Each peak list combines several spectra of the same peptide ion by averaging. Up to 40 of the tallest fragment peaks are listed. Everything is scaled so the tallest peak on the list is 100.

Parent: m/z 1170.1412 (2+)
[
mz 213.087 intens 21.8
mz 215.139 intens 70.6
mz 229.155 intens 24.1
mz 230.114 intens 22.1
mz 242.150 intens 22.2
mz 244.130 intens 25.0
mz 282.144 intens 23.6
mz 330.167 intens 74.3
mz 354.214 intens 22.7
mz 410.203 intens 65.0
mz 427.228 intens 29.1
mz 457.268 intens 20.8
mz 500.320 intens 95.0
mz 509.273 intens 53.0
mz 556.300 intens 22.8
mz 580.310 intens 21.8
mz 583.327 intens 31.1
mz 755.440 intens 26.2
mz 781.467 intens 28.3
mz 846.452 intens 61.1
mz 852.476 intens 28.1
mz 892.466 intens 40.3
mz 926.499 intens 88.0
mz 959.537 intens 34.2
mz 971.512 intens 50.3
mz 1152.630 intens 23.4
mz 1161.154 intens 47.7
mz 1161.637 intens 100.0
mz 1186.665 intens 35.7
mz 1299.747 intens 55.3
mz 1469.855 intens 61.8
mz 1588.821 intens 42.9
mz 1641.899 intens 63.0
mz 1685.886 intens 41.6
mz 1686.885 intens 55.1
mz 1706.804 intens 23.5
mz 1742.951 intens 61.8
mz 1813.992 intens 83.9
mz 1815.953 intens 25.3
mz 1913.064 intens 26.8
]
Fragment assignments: 500.320 (y5); 846.452 (y8); 959.537 (y9); 1186.665 (y11); 1299.747 (y12); 1469.855 (y14); 1641.899 (y16); 1742.951 (y17); 1813.992 (y18); 1913.064 (y19); 427.228 (b4); 282.144 (b3-NH3); 410.203 (b4-NH3); 509.273 (b5-NH3); 580.310 (b6-NH3); 1161.637 (parent-NH3^2); 230.114 (int ATG); 242.150 (int IQ); 354.214 (int PAGK)
Candidates: {"QGIQVATGDGILNLLSMQPAGKK": "90%"}
Formula: C101H175N29O32S; Bonds covered: 10 of 22; Residues the ladder does not order: Q1-Q4, G8-D9, G10-I11, N13-L14, S16-Q18, P19-K23

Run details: The specimen is from Escherichia coli. The technique used to fragment the peptides was HCD.